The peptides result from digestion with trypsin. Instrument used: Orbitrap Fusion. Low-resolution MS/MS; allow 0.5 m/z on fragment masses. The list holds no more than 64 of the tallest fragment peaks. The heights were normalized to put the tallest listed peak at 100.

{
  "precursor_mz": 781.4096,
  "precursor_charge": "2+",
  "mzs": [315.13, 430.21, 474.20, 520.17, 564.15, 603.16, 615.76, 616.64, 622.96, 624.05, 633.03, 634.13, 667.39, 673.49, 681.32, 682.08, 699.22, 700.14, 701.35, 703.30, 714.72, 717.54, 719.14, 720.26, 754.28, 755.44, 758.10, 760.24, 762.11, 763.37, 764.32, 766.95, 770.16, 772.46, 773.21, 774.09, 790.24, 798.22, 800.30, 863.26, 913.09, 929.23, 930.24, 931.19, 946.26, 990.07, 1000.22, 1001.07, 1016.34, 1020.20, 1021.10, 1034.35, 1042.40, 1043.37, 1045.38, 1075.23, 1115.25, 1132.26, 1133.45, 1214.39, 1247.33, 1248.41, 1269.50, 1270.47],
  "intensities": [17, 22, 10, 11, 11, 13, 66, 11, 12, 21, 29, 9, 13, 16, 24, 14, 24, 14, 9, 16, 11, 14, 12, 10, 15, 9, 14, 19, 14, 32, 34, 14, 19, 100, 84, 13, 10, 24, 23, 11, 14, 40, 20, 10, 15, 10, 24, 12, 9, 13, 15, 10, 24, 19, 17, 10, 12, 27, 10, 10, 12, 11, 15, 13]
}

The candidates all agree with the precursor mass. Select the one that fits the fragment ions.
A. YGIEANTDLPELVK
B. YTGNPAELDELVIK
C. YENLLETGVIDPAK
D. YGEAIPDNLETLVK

C
Matched ions (b and y): 1 for A, 2 for B, 14 for C and 2 for D.

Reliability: 99%
Fragment annotation: prec-18(2+) (772.46) | y9 (929.23) | b5 (633.03) | b10 (1132.26) | y10 (1042.40) | y7 (699.22) | y8 (800.30) | y4 (430.21) | y9 13C (930.24) | y10 13C (1043.37) | y3 (315.13) | y12 (1269.50) | y7 13C (700.14) | b6 (762.11) | y12 13C (1270.47) | b11 (1247.33) | b11 13C (1248.41) | b7 (863.26) | b4 (520.17) | b10 13C (1133.45) | b5 13C (634.13)